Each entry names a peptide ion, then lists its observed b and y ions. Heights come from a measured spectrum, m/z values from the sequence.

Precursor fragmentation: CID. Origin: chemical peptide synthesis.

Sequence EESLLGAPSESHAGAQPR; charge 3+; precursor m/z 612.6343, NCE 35
1) [259.0925,2.2] (b2)
2) [459.2086,2.2] (b4)
3) [520.2494,2.2] (y10(2+))
4) [528.2889,2.2] (y5)
5) [568.7758,54.3] (y11(2+))
6) [572.2926,9.8] (b5)
7) [599.3260,1.1] (y6)
8) [604.2944,9.8] (y12(2+))
9) [632.8051,100.0] (y13(2+))
10) [683.3177,5.4] (b14(2+))
11) [689.3471,45.7] (y14(2+))
12) [700.3512,3.3] (b7)
13) [745.8892,4.3] (y15(2+))
14) [789.4052,18.5] (y16(2+))

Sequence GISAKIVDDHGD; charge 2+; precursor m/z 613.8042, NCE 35
1) [191.0663,2.0] (y2)
2) [258.1448,5.0] (b3)
3) [328.1252,20.0] (y3)
4) [329.1819,8.0] (b4)
5) [335.2183,2.0] (b7(2+))
6) [392.7318,1.0] (b8(2+))
7) [443.1521,68.0] (y4)
8) [449.7169,8.0] (y8(2+))
9) [450.2453,2.0] (b9(2+))
10) [457.2769,12.0] (b5)
11) [485.2354,14.0] (y9(2+))
12) [518.7747,67.0] (b10(2+))
13) [528.7515,61.0] (y10(2+))
14) [547.2855,100.0] (b11(2+))
15) [558.1790,40.0] (y5)
16) [570.3610,45.0] (b6)
17) [585.2935,23.0] (y11(2+))
18) [657.2474,51.0] (y6)
19) [669.4294,27.0] (b7)
20) [770.3315,77.0] (y7)
21) [784.4564,91.0] (b8)
22) [898.4265,27.0] (y8)
23) [899.4833,46.0] (b9)
24) [969.4636,11.0] (y9)
25) [1036.5422,4.0] (b10)
26) [1056.4956,21.0] (y10)

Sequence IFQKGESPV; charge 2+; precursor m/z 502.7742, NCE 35
1) [215.1390,62.5] (y2)
2) [259.1603,3.6] (b4(2+))
3) [261.1598,33.9] (b2)
4) [287.6710,3.6] (b5(2+))
5) [302.1711,39.3] (y3)
6) [372.6980,8.9] (y7(2+))
7) [389.2183,19.6] (b3)
8) [395.7083,1.8] (b7(2+))
9) [431.2137,16.1] (y4)
10) [444.2347,83.9] (b8(2+))
11) [446.2322,26.8] (y8(2+))
12) [488.2351,26.8] (y5)
13) [517.3133,3.6] (b4)
14) [574.3348,3.6] (b5)
15) [616.3301,28.6] (y6)
16) [703.3774,48.2] (b6)
17) [744.3887,100.0] (y7)
18) [790.4094,73.2] (b7)
19) [887.4622,5.4] (b8)
20) [891.4570,12.5] (y8)

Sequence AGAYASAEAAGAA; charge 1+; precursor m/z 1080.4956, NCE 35
1) [363.1663,1.1] (b4)
2) [592.2725,2.1] (b7)
3) [647.2995,4.3] (y8)
4) [718.3366,2.1] (y9)
5) [721.3151,10.8] (b8)
6) [792.3522,37.6] (b9)
7) [863.3893,70.9] (b10)
8) [920.4108,22.6] (b11)
9) [991.4479,100.0] (b12)
10) [1009.4585,2.1] (y12)

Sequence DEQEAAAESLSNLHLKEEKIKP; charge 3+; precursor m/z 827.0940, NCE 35
1) [245.0768,2.0] (b2)
2) [373.1354,9.0] (b3)
3) [436.2660,2.0] (y7(2+))
4) [485.3446,3.0] (y4)
5) [492.8080,2.0] (y8(2+))
6) [502.1780,9.0] (b4)
7) [561.3375,3.0] (y9(2+))
8) [573.2151,9.0] (b5)
9) [614.3872,5.0] (y5)
10) [617.8795,7.0] (y10(2+))
11) [644.2522,12.0] (b6)
12) [674.9010,6.0] (y11(2+))
13) [715.2893,10.0] (b7)
14) [718.4170,14.0] (y12(2+))
15) [743.4298,5.0] (y6)
16) [748.3366,4.0] (b14(2+))
17) [774.9590,12.0] (y13(2+))
18) [804.8787,8.0] (b15(2+))
19) [818.4750,32.0] (y14(2+))
20) [844.3319,5.0] (b8)
21) [871.5247,2.0] (y7)
22) [882.9963,46.0] (y15(2+))
23) [918.5149,100.0] (y16(2+))
24) [931.3640,4.0] (b9)
25) [933.4474,4.0] (b17(2+))
26) [954.0334,97.0] (y17(2+))
27) [984.6088,1.0] (y8)
28) [989.5520,94.0] (y18(2+))
29) [997.9687,5.0] (b18(2+))
30) [1044.4480,2.0] (b10)
31) [1054.0734,70.0] (y19(2+))
32) [1062.0162,2.0] (b19(2+))
33) [1118.5582,41.0] (b20(2+))
34) [1131.4800,2.0] (b11)
35) [1182.6239,24.0] (y21(2+))
36) [1358.6071,1.0] (b13)

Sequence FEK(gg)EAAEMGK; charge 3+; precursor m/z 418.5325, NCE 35
1) [147.1128,3.0] (y1)
2) [204.1343,17.0] (y2)
3) [232.6123,4.0] (y4(2+))
4) [260.1317,9.0] (b3(2+))
5) [268.1309,28.0] (y5(2+))
6) [277.1183,37.0] (b2)
7) [303.6494,29.0] (y6(2+))
8) [324.6530,45.0] (b4(2+))
9) [335.1747,54.0] (y3)
10) [360.1716,65.0] (b5(2+))
11) [368.1707,5.0] (y7(2+))
12) [395.6901,58.0] (b6(2+))
13) [460.2114,15.0] (b7(2+))
14) [464.2173,93.0] (y4)
15) [489.2397,81.0] (y8(2+))
16) [519.2562,12.0] (b3)
17) [525.7317,4.0] (b8(2+))
18) [535.2545,100.0] (y5)
19) [554.2424,15.0] (b9(2+))
20) [606.2916,40.0] (y6)
21) [648.2988,20.0] (b4)
22) [719.3359,16.0] (b5)
23) [735.3342,3.0] (y7)
24) [790.3730,6.0] (b6)
25) [919.4156,2.0] (b7)

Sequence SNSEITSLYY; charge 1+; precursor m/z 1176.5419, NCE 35
1) [418.1569,3.0] (b4)
2) [531.2409,5.0] (b5)
3) [545.2606,3.0] (y4)
4) [632.2886,9.0] (b6)
5) [646.3083,11.0] (y5)
6) [719.3206,10.0] (b7)
7) [759.3923,5.0] (y6)
8) [832.4047,60.0] (b8)
9) [888.4349,1.0] (y7)
10) [995.4680,100.0] (b9)

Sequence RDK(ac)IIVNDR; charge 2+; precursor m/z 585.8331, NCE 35
1) [175.1190,17.0] (y1)
2) [272.1353,13.0] (b2)
3) [290.1459,2.0] (y2)
4) [308.6743,2.0] (y5(2+))
5) [404.1888,2.0] (y3)
6) [442.2408,4.0] (b3)
7) [498.7773,1.0] (b8(2+))
8) [503.2572,5.0] (y4)
9) [555.3250,15.0] (b4)
10) [616.3413,8.0] (y5)
11) [668.4090,25.0] (b5)
12) [729.4254,8.0] (y6)
13) [767.4774,25.0] (b6)
14) [881.5203,11.0] (b7)
15) [899.5309,26.0] (y7)
16) [996.5472,100.0] (b8)
17) [1014.5579,18.0] (y8)

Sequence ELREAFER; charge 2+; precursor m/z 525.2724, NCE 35
1) [175.1190,9.0] (y1)
2) [304.1616,1.0] (y2)
3) [399.2350,3.0] (b3)
4) [404.2090,2.0] (y6(2+))
5) [451.2299,3.0] (y3)
6) [460.7511,100.0] (y7(2+))
7) [522.2671,2.0] (y4)
8) [599.3148,1.0] (b5)
9) [651.3097,6.0] (y5)
10) [746.3832,5.0] (b6)
11) [875.4258,15.0] (b7)

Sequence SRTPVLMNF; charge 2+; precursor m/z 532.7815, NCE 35
1) [166.0863,7.0] (y1)
2) [244.1404,3.0] (b2)
3) [280.1292,26.0] (y2)
4) [345.1881,5.0] (b3)
5) [393.2206,7.0] (b7(2+))
6) [411.1697,20.0] (y3)
7) [442.2408,4.0] (b4)
8) [450.2420,43.0] (b8(2+))
9) [489.2655,3.0] (y8(2+))
10) [524.2537,100.0] (y4)
11) [541.3093,20.0] (b5)
12) [654.3933,36.0] (b6)
13) [720.3749,5.0] (y6)
14) [785.4338,49.0] (b7)
15) [821.4226,5.0] (y7)
16) [899.4767,19.0] (b8)

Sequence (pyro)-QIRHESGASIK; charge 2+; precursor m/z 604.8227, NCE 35
1) [260.1969,8.0] (y2)
2) [324.1666,2.0] (b5(2+))
3) [347.2289,15.0] (y3)
4) [367.6826,5.0] (b6(2+))
5) [381.2245,17.0] (b3)
6) [396.1934,23.0] (b7(2+))
7) [414.7141,5.0] (y8(2+))
8) [418.2660,9.0] (y4)
9) [431.7119,46.0] (b8(2+))
10) [475.2875,100.0] (y5)
11) [492.7647,4.0] (y9(2+))
12) [518.2834,50.0] (b4)
13) [531.7700,16.0] (b10(2+))
14) [549.3067,3.0] (y10(2+))
15) [562.3195,39.0] (y6)
16) [647.3260,36.0] (b5)
17) [691.3621,9.0] (y7)
18) [734.3580,13.0] (b6)
19) [791.3795,11.0] (b7)
20) [828.4210,19.0] (y8)
21) [862.4166,36.0] (b8)
22) [949.4486,34.0] (b9)
23) [1062.5327,78.0] (b10)

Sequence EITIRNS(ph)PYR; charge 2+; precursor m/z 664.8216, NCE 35
1) [338.1823,3.0] (y2)
2) [364.2085,5.0] (b6(2+))
3) [435.2350,100.0] (y3)
4) [436.6924,21.0] (y6(2+))
5) [457.2657,2.0] (b4)
6) [493.2344,6.0] (y7(2+))
7) [543.7582,11.0] (y8(2+))
8) [577.7657,3.0] (b9(2+))
9) [600.3003,17.0] (y9(2+))
10) [602.2334,9.0] (y4)
11) [613.3668,8.0] (b5)
12) [716.2763,4.0] (y5)
13) [727.4097,5.0] (b6)
14) [872.3774,3.0] (y6)
15) [894.4081,3.0] (b7)
16) [985.4615,2.0] (y7)
17) [1086.5092,2.0] (y8)
18) [1154.5242,5.0] (b9)

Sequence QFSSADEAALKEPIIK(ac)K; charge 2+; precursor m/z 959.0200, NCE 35
1) [276.1343,2.0] (b2)
2) [317.2183,35.0] (y2)
3) [363.1663,6.0] (b3)
4) [430.3024,30.0] (y3)
5) [505.8340,4.0] (y8(2+))
6) [521.2354,2.0] (b5)
7) [541.3526,2.0] (y9(2+))
8) [543.3865,8.0] (y4)
9) [576.8712,4.0] (y10(2+))
10) [636.2624,9.0] (b6)
11) [639.3041,5.0] (b12(2+))
12) [640.4392,100.0] (y5)
13) [641.3925,52.0] (y11(2+))
14) [687.8304,5.0] (b13(2+))
15) [698.9059,15.0] (y12(2+))
16) [734.4245,5.0] (y13(2+))
17) [744.3724,11.0] (b14(2+))
18) [765.3050,21.0] (b7)
19) [769.4818,78.0] (y6)
20) [777.9405,50.0] (y14(2+))
21) [800.9145,15.0] (b15(2+))
22) [821.4565,44.0] (y15(2+))
23) [836.3421,9.0] (b8)
24) [885.9673,24.0] (b16(2+))
25) [894.9907,78.0] (y16(2+))
26) [897.5768,87.0] (y7)
27) [907.3792,24.0] (b9)
28) [1010.6608,59.0] (y8)
29) [1020.4633,29.0] (b10)
30) [1081.6980,56.0] (y9)
31) [1148.5582,16.0] (b11)
32) [1152.7351,36.0] (y10)
33) [1277.6008,38.0] (b12)
34) [1281.7777,44.0] (y11)
35) [1396.8046,17.0] (y12)
36) [1467.8417,9.0] (y13)
37) [1487.7377,26.0] (b14)
38) [1554.8738,11.0] (y14)
39) [1600.8217,30.0] (b15)
40) [1641.9058,11.0] (y15)
41) [1770.9272,1.0] (b16)